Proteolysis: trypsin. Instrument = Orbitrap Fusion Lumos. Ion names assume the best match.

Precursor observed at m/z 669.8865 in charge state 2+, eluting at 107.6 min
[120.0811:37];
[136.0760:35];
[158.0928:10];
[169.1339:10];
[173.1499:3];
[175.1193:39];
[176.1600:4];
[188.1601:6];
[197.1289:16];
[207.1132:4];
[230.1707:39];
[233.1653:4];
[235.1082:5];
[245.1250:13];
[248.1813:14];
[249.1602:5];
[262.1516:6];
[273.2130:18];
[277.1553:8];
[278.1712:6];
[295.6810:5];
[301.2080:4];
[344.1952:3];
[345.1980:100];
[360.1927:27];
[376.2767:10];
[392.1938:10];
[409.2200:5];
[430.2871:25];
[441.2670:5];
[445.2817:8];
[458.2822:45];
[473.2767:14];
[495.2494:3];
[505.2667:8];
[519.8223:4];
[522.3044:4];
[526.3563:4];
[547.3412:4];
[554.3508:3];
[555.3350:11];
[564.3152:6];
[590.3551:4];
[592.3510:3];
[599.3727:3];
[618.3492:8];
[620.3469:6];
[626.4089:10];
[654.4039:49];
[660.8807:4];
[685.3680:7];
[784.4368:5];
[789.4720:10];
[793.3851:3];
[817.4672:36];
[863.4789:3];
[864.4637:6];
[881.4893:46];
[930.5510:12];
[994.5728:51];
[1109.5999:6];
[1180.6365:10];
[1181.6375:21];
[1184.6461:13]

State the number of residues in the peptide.
The peptide has 9 residues.

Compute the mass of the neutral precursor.
With 1.00728 as the proton mass, (m/z − 1.00728) × 2 = 1337.758 Da.

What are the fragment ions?
120.08 Imm-F
136.08 Imm-Y
158.09 y1-17
169.13 int(PV-28)
175.12 y1
197.13 int(PV)
207.11 int(FS-28)
230.17 cleaved tag
235.11 int(FS)
245.13 y2-17
249.16 int(YL-28)
262.15 y2
277.16 int(YL)
345.20 b1
360.19 int(PVY)
392.19 y3-17
409.22 y3
430.29 a2
458.28 b2
473.28 int(IPVY)
522.30 y4
555.34 b3
620.35 int(PVYLF)
626.41 a4
654.40 b4
660.88 precursor-18^2
685.37 y5
784.44 y6
789.47 a5
817.47 b5
863.48 y7-18
864.46 y7-17
881.49 y7
930.55 b6
994.57 y8

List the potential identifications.
[+229.1629]-DIPVYLFSR, probability 0.99

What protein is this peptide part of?
Glucose 1,6-bisphosphate synthase (Pgm2l1, Q8CAA7), residues 142 to 150.

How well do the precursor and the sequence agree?
Computed m/z 669.8846, giving +2.9 ppm error.

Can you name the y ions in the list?
y1, y2, y3, y4, y5, y6, y7 and y8.

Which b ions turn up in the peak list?
b1, b2, b3, b4, b5 and b6.